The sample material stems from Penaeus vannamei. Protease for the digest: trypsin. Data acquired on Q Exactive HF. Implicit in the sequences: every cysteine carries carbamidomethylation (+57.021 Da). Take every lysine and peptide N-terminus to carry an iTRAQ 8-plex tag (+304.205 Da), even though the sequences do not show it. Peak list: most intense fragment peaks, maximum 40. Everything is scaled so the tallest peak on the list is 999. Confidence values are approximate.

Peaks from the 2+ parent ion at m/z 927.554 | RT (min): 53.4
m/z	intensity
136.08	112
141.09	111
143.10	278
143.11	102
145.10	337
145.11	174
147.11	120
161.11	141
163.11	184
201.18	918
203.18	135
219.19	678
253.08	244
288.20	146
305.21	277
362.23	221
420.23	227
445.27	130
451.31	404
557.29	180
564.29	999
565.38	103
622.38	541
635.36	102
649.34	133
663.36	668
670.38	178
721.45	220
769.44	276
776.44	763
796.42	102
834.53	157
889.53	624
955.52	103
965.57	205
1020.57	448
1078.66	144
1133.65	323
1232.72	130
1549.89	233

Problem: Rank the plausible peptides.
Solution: GSDVIIMLVGNK, 99%

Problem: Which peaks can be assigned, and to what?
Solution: tag ion 305.21, b1 362.23, y1 451.31, b3 564.29, y3 622.38, a4 635.36, b4 663.36, y4 721.45, b5 776.44, y5 834.53, b6 889.53, y6 965.57, b7 1020.57, y7 1078.66, b8 1133.65, b9 1232.72